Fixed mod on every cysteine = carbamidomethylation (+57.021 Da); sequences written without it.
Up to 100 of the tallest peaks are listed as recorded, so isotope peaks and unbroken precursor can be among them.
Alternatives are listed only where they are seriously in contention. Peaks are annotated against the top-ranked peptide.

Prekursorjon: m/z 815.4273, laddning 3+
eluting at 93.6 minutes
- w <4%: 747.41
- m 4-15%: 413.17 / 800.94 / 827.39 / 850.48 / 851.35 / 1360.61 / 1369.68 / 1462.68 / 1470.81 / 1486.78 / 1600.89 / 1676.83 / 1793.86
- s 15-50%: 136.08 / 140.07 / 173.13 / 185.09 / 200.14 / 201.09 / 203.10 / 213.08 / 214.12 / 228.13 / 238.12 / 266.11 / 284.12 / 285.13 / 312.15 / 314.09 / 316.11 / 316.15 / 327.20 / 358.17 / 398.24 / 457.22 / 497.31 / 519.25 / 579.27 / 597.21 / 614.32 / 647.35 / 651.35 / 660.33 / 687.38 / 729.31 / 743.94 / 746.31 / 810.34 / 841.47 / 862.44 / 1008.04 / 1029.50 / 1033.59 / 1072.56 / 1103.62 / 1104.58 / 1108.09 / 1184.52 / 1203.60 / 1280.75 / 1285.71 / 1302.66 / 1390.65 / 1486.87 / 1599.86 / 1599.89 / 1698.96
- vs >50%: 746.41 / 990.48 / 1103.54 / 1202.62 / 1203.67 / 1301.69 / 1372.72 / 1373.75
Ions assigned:
y4: 519.25
y5 +K: 647.35
y6 +V: 746.41
y8 +ED: 990.48
y9 +I: 1103.54
y10 +V: 1202.62
y11 +V: 1301.69
y11^2: 651.35
y12 +A: 1372.72
y14 +NL: 1599.86
b7: 746.31
b2-18: 213.08
b3-18: 284.12
a2: 203.10
internal AED: 316.11
y6 13C: 747.41
Best hit: ETAEDSLVNLAVVIEDVKSQER [90%]
Modifications: none; Elemental formula: C103H174N28O40; Calculated mass: 2443.2442 Da; Matched intensity: 36%; Cleavages seen: 10 of 21; Neutral mass: 2443.260 Da; Residues the ladder does not order: E1-L7, N9-L10, E15-D16, S19-R22

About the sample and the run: The sample material stems from Cyprinus carpio. Experimental condition: material: skin mucus; treatment: Ichthyophthirius multifiliis exposure by cohabitation; time: 1 day post-exposure; group: exposed 1 day. Enzyme: trypsin. The spectra were recorded on TripleTOF 5600.